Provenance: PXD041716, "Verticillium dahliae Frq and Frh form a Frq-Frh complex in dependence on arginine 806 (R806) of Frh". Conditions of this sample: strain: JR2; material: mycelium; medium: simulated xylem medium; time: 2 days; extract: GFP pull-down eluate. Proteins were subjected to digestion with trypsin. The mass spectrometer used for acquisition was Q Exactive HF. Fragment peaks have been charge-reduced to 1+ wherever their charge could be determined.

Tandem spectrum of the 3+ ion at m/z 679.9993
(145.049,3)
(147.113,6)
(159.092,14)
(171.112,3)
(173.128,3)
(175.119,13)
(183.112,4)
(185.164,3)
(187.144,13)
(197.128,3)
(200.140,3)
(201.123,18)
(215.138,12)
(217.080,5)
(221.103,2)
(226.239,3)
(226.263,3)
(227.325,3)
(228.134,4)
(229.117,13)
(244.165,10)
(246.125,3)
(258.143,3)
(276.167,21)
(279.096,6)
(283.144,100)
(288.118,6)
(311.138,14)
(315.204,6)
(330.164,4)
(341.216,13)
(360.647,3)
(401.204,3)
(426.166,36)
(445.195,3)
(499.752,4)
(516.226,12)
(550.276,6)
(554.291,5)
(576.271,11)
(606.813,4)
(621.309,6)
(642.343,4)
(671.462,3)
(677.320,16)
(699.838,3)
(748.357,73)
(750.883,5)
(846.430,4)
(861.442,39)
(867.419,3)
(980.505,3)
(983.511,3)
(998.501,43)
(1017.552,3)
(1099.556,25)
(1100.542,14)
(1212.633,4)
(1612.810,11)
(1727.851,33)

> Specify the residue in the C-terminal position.
Arginine (R).

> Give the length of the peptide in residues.
The peptide is 18 residues long.

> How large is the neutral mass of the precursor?
Result 2036.976 Da; calc: (m/z − 1.00728) × 3.

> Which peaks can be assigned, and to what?
175.119 -> y1 +R | 276.167 -> y2 +T | 576.271 -> y5 +GNE | 677.320 -> y6 +T | 748.357 -> y7 +A | 861.442 -> y8 +L | 998.501 -> y9 +H | 499.752 -> y9(2+) | 1099.556 -> y10 +T | 550.276 -> y10(2+) | 1212.633 -> y11 +L | 606.813 -> y11(2+) | 642.343 -> y12(2+) +A | 1612.810 -> y15 +LTD | 1727.851 -> y16 +D | 311.138 -> b2 +FY | 426.166 -> b3 +D | 283.144 -> a2 | 187.144 -> internal LT-CO | 197.128 -> internal LT-H2O | 201.123 -> internal DL-CO | 215.138 -> internal LT | 217.080 -> internal TD | 229.117 -> internal DL | 279.096 -> internal YD | 288.118 -> internal TDA | 330.164 -> internal DLT | 401.204 -> internal LTDA | 445.195 -> internal DLTD

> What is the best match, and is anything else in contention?
- FYDLTDALTHLATGNETR	0.99

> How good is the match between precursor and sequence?
A theoretical m/z of 680.0007 puts the error at -2.1 ppm.

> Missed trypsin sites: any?
Missed cleavages: none.